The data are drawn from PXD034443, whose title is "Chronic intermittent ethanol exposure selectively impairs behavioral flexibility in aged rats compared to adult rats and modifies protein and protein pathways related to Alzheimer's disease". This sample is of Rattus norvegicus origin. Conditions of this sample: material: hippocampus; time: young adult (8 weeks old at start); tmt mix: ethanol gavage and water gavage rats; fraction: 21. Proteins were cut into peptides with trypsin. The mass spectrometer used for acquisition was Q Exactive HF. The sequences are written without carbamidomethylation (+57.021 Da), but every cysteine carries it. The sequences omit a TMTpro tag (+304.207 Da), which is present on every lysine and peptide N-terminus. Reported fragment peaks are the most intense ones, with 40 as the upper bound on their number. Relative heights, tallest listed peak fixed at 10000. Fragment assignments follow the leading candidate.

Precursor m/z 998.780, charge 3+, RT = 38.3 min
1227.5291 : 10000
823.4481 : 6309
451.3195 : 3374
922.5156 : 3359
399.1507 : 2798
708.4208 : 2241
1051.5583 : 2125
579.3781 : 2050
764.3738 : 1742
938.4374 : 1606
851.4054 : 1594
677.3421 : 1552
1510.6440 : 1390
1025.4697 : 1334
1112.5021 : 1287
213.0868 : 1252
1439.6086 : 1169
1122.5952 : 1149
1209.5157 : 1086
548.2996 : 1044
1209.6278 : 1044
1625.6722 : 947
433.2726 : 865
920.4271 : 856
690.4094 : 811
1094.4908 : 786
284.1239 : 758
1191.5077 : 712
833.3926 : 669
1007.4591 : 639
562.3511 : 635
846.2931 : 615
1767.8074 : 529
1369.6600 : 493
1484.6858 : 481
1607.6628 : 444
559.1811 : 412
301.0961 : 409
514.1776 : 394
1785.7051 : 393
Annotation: y1 +K = 451.3195, y2 +Q = 579.3781, y3 +E = 708.4208, y4 +D = 823.4481, y5 +V = 922.5156, y6 +E = 1051.5583, y7 +A = 1122.5952, y8 +S = 1209.6278, y9 +C = 1369.6600, y10 +D = 1484.6858, y13 +PDA = 1767.8074, b1 +Q = 433.2726, b2 +D = 548.2996, b3 +E = 677.3421, b4 +S = 764.3738, b5 +S = 851.4054, b6 +S = 938.4374, b7 +S = 1025.4697, b8 +S = 1112.5021, b9 +D = 1227.5291, b11 +PD = 1439.6086, b12 +A = 1510.6440, b13 +D = 1625.6722, b14 +C = 1785.7051, y2-NH3 = 562.3511, y3-H2O = 690.4094, b5-H2O = 833.3926, b6-H2O = 920.4271, b7-H2O = 1007.4591, b8-H2O = 1094.4908, b9-H2O = 1209.5157, b13-H2O = 1607.6628, internal DP = 213.0868, internal PDA = 284.1239, internal DPDA = 399.1507, internal PDADC = 559.1811
Possible sequences:
- QDESSSSSDPDADCSAEVDEQK [0.99]
PTMs: only the fixed ones | Formula: C106[13C]14H190N28[15N]4O54S | Intensity explained: 97% | Cleavages seen: 20 of 21 | Order taken from the database: P10-D11